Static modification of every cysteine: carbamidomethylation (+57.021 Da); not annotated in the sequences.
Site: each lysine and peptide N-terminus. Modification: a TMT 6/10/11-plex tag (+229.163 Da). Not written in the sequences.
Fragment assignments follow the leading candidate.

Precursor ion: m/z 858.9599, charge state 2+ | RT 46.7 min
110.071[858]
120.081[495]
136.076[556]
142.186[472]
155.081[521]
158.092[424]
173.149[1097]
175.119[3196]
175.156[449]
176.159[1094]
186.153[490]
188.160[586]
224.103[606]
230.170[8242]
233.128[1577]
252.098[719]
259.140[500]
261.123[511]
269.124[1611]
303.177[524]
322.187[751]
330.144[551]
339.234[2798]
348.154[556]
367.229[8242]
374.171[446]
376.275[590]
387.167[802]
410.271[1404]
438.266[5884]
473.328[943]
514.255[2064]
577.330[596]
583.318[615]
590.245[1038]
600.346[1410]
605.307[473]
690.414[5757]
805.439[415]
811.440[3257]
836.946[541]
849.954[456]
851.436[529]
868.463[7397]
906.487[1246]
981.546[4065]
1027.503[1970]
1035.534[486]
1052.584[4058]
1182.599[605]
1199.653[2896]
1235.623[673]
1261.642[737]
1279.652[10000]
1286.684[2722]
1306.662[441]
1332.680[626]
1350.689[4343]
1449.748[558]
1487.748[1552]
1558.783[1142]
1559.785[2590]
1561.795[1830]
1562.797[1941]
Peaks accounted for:
110.071: immonium H
120.081: immonium F
158.092: y1-NH3
175.119: y1
230.170: whole tag
259.140: y2-NH3
339.234: a1
367.229: b1
374.171: PFE internal
410.271: a2
438.266: b2
514.255: b7++
577.330: y5
590.245: PFETD internal
605.307: b9-H2O++
690.414: y6
805.439: y7
849.954: precursor-H2O++
906.487: y8
1027.503: b7
1035.534: y9
1182.599: y10
1261.642: y11-H2O
1279.652: y11
1332.680: y12-H2O
1350.689: y12
Peptide call: HAPFETDISTLTR
Reliability: 99%
PTMs: only the fixed ones; Formula: C73[13C]4H122N19[15N]O24; Calculated mass: 1715.9045 Da; Bonds covered: 9 of 12; Organism: Mus musculus; Termini: one end was not made by the enzyme

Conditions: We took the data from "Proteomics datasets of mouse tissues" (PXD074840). Source species: Mus musculus. The sample: strain: C57BL/6N; sex: male and female mixed in TMT set. Enzyme: trypsin. For these measurements the instrument was Orbitrap Exploris 240 and fragmentation was done by HCD.